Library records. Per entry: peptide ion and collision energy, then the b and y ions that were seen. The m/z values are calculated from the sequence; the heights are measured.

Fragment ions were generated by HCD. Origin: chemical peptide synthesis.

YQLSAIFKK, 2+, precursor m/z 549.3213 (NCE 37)
147.113, 57 (y1)
275.208, 56 (y2)
292.129, 90 (b2)
422.276, 56 (y3)
535.360, 18 (y4)
606.397, 17 (y5)
693.429, 65 (y6)
806.513, 100 (y7)
934.572, 18 (y8)

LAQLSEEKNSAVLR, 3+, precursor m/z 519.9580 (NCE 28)
175.119, 6 (y1)
185.128, 33 (b2)
288.203, 5 (y2)
313.187, 23 (b3)
387.271, 11 (y3)
394.243, 4 (y7^2+)
426.271, 3 (b4)
458.309, 9 (y4)
458.764, 8 (y8^2+)
523.285, 7 (y9^2+)
545.341, 10 (y5)
566.801, 65 (y10^2+)
623.344, 77 (y11^2+)
659.383, 18 (y6)
687.373, 86 (y12^2+)
722.891, 100 (y13^2+)
787.478, 6 (y7)
916.521, 5 (y8)
1045.564, 2 (y9)
1132.596, 7 (y10)

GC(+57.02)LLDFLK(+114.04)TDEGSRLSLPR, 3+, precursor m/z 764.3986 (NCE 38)
175.119, 38 (y1)
218.059, 100 (b2)
272.172, 22 (y2)
331.143, 27 (b3)
443.267, 19 (y8^2+)
472.288, 14 (y4)
507.788, 48 (y9^2+)
565.302, 11 (y10^2+)
585.372, 9 (y5)
615.826, 23 (y11^2+)
736.894, 46 (y12^2+)
793.436, 46 (y13^2+)
866.971, 70 (y14^2+)
924.484, 87 (y15^2+)
981.026, 48 (y16^2+)
1014.569, 11 (y9)
1037.568, 19 (y17^2+)
1230.644, 8 (y11)

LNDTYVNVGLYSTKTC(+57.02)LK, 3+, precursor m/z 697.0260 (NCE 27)
147.113, 5 (y1)
228.134, 48 (b2)
260.197, 3 (y2)
343.161, 26 (b3)
419.229, 2 (y7^2+)
420.228, 4 (y3)
444.209, 12 (b4)
500.760, 6 (y8^2+)
521.275, 7 (y4)
557.302, 3 (y9^2+)
585.813, 18 (y10^2+)
607.272, 5 (b5)
635.347, 11 (y11^2+)
649.370, 4 (y5)
692.369, 55 (y12^2+)
741.903, 77 (y13^2+)
750.418, 6 (y6)
820.384, 2 (b7)
823.435, 80 (y14^2+)
837.450, 17 (y7)
873.958, 44 (y15^2+)
931.472, 100 (y16^2+)
971.983, 2 (b17^2+)
988.493, 42 (y17^2+)
1000.513, 21 (y8)
1113.597, 4 (y9)
1170.619, 32 (y10)
1269.687, 5 (y11)
1383.730, 9 (y12)
1482.798, 1 (y13)

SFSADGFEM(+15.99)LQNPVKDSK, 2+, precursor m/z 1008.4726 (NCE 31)
147.113, 20 (y1)
234.145, 67 (y2)
235.108, 48 (b2)
322.140, 27 (b3)
349.172, 51 (y3)
477.267, 51 (y4)
508.204, 10 (b5)
576.335, 11 (y5)
673.388, 100 (y6)
754.874, 28 (y13^2+)
787.431, 60 (y7)
812.388, 15 (y14^2+)
841.336, 6 (b8)
847.906, 9 (y15^2+)
891.422, 27 (y16^2+)
891.904, 15 (b16^2+)
915.489, 19 (y8)
1028.573, 22 (y9)
1101.456, 7 (b10)
1175.609, 20 (y10)
1304.651, 25 (y11)
1508.741, 22 (y13)
1623.768, 11 (y14)
1782.800, 11 (b16)

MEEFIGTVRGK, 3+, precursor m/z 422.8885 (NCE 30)
147.113, 2 (y1)
204.134, 2 (y2)
261.090, 17 (b2)
280.679, 2 (y5^2+)
309.190, 9 (y6^2+)
360.235, 5 (y3)
365.732, 10 (y7^2+)
390.133, 10 (b3)
439.266, 7 (y8^2+)
459.304, 11 (y4)
503.788, 5 (y9^2+)
537.201, 4 (b4)
560.352, 15 (y5)
568.309, 7 (y10^2+)
617.373, 100 (y6)
730.457, 27 (y7)
877.525, 9 (y8)

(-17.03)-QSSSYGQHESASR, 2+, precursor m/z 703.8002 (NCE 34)
175.119, 17 (y1)
199.071, 3 (b2)
262.151, 13 (y2)
286.103, 4 (b3)
333.188, 13 (y3)
343.664, 29 (y6^2+)
373.135, 24 (b4)
407.694, 2 (y7^2+)
420.220, 64 (y4)
436.204, 30 (y8^2+)
517.736, 31 (y9^2+)
536.199, 10 (b5)
549.263, 64 (y5)
561.252, 15 (y10^2+)
593.220, 11 (b6)
604.768, 10 (y11^2+)
648.284, 1 (y12^2+)
686.322, 100 (y6)
721.279, 2 (b7)
814.380, 21 (y7)
858.338, 12 (b8)
871.402, 90 (y8)
987.380, 10 (b9)
1034.465, 18 (y9)
1074.412, 4 (b10)
1121.497, 4 (y10)
1145.449, 3 (b11)
1232.481, 1 (b12)

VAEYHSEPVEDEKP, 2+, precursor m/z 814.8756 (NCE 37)
116.071, 42 (y1)
171.113, 57 (b2)
244.166, 40 (y2)
300.155, 52 (b3)
457.206, 15 (b8^2+)
600.278, 70 (b5)
687.310, 49 (b6)
813.399, 15 (y7)
816.352, 100 (b7)
913.405, 21 (b8)
1012.473, 28 (b9)
1256.543, 30 (b11)
1385.586, 16 (b12)